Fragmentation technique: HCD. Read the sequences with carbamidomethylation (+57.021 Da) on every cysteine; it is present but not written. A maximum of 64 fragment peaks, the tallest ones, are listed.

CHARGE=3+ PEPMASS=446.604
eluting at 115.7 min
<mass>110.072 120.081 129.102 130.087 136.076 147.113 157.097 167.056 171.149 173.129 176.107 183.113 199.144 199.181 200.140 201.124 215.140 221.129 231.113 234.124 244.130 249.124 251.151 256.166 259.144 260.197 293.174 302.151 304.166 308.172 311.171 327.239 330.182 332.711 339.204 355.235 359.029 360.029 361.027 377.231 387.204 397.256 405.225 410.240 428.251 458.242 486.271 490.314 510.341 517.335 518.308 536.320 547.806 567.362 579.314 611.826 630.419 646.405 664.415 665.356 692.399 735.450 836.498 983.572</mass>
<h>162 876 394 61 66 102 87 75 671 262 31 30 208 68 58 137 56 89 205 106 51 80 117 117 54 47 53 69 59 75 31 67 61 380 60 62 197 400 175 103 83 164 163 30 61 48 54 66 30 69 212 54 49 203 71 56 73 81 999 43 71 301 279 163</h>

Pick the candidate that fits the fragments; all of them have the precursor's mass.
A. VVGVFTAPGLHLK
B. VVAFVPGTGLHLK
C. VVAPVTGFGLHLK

VVGVFTAPGLHLK, choice A.

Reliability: 99%
Fragment matches:
m/z 147.113: y1
m/z 260.197: y2
m/z 397.256: y3
m/z 510.341: y4
m/z 567.362: y5
m/z 664.415: y6
m/z 332.711: y6++
m/z 735.450: y7
m/z 836.498: y8
m/z 983.572: y9
m/z 199.144: b2
m/z 256.166: b3
m/z 355.235: b4
m/z 129.102: y1-H2O
m/z 130.087: y1-NH3
m/z 410.240: y8-NH3++
m/z 171.149: a2
m/z 327.239: a4
m/z 157.097: internal VG
m/z 221.129: internal FT-CO
m/z 231.113: internal FT-H2O
m/z 249.124: internal FT
m/z 251.151: internal LH
m/z 304.166: internal GVF
m/z 308.172: internal GLH
m/z 339.204: internal APGL
m/z 405.225: internal PGLH
m/z 518.308: internal PGLHL
m/z 110.072: imm(H)
m/z 120.081: imm(F)